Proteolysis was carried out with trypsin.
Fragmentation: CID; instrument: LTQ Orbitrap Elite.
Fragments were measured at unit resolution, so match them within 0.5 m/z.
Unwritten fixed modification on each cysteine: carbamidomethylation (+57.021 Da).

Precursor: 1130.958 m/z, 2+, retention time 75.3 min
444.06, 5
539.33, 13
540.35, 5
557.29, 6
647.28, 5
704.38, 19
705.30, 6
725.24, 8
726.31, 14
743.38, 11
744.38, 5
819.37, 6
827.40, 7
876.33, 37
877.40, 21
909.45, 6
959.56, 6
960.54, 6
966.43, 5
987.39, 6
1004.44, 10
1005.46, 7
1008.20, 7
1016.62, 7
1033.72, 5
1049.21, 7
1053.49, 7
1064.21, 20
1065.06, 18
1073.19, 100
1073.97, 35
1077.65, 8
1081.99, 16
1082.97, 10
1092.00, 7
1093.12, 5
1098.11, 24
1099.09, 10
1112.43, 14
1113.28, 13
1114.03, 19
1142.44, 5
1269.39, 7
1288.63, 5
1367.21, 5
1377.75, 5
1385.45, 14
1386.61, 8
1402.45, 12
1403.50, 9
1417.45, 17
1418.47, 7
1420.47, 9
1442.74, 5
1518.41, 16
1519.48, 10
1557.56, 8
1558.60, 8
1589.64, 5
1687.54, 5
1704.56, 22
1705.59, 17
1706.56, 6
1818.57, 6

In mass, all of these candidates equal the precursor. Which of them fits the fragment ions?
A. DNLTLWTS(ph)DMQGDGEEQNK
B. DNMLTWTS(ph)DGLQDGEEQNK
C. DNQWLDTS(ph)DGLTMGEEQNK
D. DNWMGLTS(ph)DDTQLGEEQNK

The answer is A.

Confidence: very high, 98%
Labelled peaks:
| m/z | ion |
|---|---|
| 444.06 | b4+ |
| 539.33 | b5-H2O+ |
| 557.29 | b5+ |
| 647.28 | y5+ |
| 704.38 | y6+ |
| 705.30 | y6+ M+1 |
| 725.24 | b6-H2O+ |
| 726.31 | b6-NH3+ |
| 743.38 | b6+ |
| 744.38 | b6+ M+1 |
| 819.37 | y7+ |
| 827.40 | b7-NH3+ |
| 876.33 | y8+ |
| 877.40 | y8+ M+1 |
| 909.45 | y15++ |
| 987.39 | y9-NH3+ |
| 1004.44 | y9+ |
| 1005.46 | y9+ M+1 |
| 1016.62 | y17++ |
| 1073.19 | y18++ |
| 1081.99 | precursor-H3PO4++ |
| 1385.45 | b11+ |
| 1386.61 | b11+ M+1 |
| 1417.45 | y12+ |
| 1418.47 | y12+ M+1 |
| 1420.47 | y13-H3PO4+ |
| 1518.41 | y13+ |
| 1519.48 | y13+ M+1 |
| 1557.56 | b13+ |
| 1558.60 | b13+ M+1 |
| 1687.54 | y14-NH3+ |
| 1704.56 | y14+ |
| 1705.59 | y14+ M+1 |